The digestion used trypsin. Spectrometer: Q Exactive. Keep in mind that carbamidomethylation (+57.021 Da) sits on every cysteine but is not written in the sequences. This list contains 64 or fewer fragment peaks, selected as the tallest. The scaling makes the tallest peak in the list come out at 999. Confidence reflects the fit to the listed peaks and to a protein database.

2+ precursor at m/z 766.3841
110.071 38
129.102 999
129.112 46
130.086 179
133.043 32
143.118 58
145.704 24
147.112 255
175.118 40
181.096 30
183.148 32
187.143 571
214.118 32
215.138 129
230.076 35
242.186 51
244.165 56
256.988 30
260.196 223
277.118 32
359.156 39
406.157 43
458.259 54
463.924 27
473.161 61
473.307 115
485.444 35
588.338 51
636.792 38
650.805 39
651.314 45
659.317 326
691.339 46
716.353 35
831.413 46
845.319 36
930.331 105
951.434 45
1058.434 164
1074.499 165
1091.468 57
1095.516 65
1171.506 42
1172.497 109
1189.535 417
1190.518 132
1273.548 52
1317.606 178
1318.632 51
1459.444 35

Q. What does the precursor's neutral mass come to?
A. Taking the proton mass 1.00728 off the m/z and then multiplying by 2 gives 1530.754 Da.

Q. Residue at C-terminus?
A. Lysine, K.

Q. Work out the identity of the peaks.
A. {"y1-H2O": 129.102, "y1-NH3": 130.086, "y1": 147.112, "a2": 187.143, "int(NV)": 214.118, "b2": 215.138, "int(DN)": 230.076, "y2-H2O": 242.186, "y2": 260.196, "int(KDD)": 359.156, "b4": 458.259, "int(DDQN)": 473.161, "y4": 473.307, "y5": 588.338, "b11^2": 636.792, "y11-NH3^2": 650.805, "y11^2": 659.317, "y7": 831.413, "y9": 1074.499, "y10-H2O": 1171.506, "y10-NH3": 1172.497, "y10": 1189.535, "y11": 1317.606}

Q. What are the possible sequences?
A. TLKDDQNEDNVIK (secure, 99%)

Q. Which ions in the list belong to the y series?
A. y1, y2, y4, y5, y7, y9, y10 and y11.

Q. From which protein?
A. Uncharacterized protein (MEDL_52859, A0A8S3UD51), residues 509 to 521 (not unique: other genes encoding it, 1).